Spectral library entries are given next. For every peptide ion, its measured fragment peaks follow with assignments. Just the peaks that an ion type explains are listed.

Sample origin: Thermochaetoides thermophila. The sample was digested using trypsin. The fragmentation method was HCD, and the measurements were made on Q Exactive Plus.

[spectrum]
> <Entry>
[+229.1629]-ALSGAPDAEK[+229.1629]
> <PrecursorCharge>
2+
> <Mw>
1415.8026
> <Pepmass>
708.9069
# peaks
230.169 = 1.000 [whole tag]
301.206 = 0.171 [b1]
376.274 = 0.469 [y1]
414.289 = 0.128 [b2]
576.352 = 0.194 [y3]
629.378 = 0.238 [b5]
700.398 = 0.217 [prec-17^2]
788.431 = 0.253 [y5]
841.463 = 0.205 [b7]
916.490 = 0.158 [y7]
1003.519 = 0.163 [y8]
1041.541 = 0.136 [b9]
Estimated probability: 99%

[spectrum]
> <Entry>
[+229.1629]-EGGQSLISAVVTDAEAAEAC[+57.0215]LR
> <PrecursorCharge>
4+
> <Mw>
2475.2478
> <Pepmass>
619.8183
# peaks
102.055 = 0.109 [imm(E)]
159.076 = 0.112 [internal-SA]
175.118 = 0.121 [y1]
201.087 = 0.122 [internal-AE]
201.123 = 0.101 [internal-SL]
258.144 = 0.234 [internal-SAV]
448.233 = 0.222 [y3]
473.253 = 0.090 [b3]
519.269 = 0.490 [y4]
601.314 = 0.278 [b4]
648.312 = 0.644 [y5]
670.334 = 0.559 [b5-18]
688.344 = 0.939 [b5]
719.349 = 0.723 [y6]
773.434 = 0.133 [a6]
783.416 = 0.114 [b6-18]
790.386 = 0.612 [y7]
801.429 = 1.000 [b6]
914.513 = 0.174 [b7]
919.428 = 0.342 [y8]
983.532 = 0.082 [b8-18]
990.466 = 0.220 [y9]
1072.578 = 0.115 [b9]
1105.493 = 0.259 [y10]
1206.539 = 0.450 [y11]
1305.607 = 0.156 [y12]
Estimated probability: 99%

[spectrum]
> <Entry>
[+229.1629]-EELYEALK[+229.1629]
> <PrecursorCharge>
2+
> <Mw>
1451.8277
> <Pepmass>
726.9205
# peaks
136.075 = 0.118 [imm(Y)]
230.170 = 1.000 [whole tag]
331.217 = 0.152 [a1]
359.212 = 0.383 [b1]
376.275 = 0.873 [y1]
460.259 = 0.168 [a2]
488.254 = 0.672 [b2]
489.358 = 0.326 [y2]
560.395 = 0.537 [y3]
601.338 = 0.494 [b3]
689.438 = 0.402 [y4]
717.914 = 0.210 [prec-18^2]
718.416 = 0.235 [prec-18^2 isotope]
736.404 = 0.092 [a4]
764.402 = 0.460 [b4]
852.501 = 0.551 [y5]
865.453 = 0.101 [a5]
893.444 = 0.701 [b5]
964.480 = 0.563 [b6]
965.587 = 0.315 [y6]
1077.561 = 0.321 [b7]
1094.627 = 0.290 [y7]
Estimated probability: 99%

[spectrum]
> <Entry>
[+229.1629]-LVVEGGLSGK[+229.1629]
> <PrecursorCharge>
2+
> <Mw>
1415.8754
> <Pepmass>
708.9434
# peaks
230.170 = 1.000 [whole tag]
315.258 = 0.386 [a1]
343.253 = 0.998 [b1]
376.275 = 0.230 [y1]
414.327 = 0.158 [a2]
433.296 = 0.269 [y2]
442.321 = 0.965 [b2]
513.395 = 0.083 [a3]
520.328 = 0.434 [y3]
541.390 = 0.602 [b3]
633.414 = 0.119 [y4]
642.439 = 0.099 [a4]
670.433 = 0.596 [b4]
690.434 = 0.241 [y5]
699.941 = 0.244 [prec-18^2]
727.454 = 0.154 [b5]
747.455 = 0.919 [y6]
784.475 = 0.206 [b6]
858.487 = 0.093 [y7-18]
869.563 = 0.073 [a7]
876.498 = 0.760 [y7]
897.560 = 0.205 [b7]
975.565 = 0.814 [y8]
984.592 = 0.125 [b8]
1074.634 = 0.668 [y9]
Estimated probability: 99%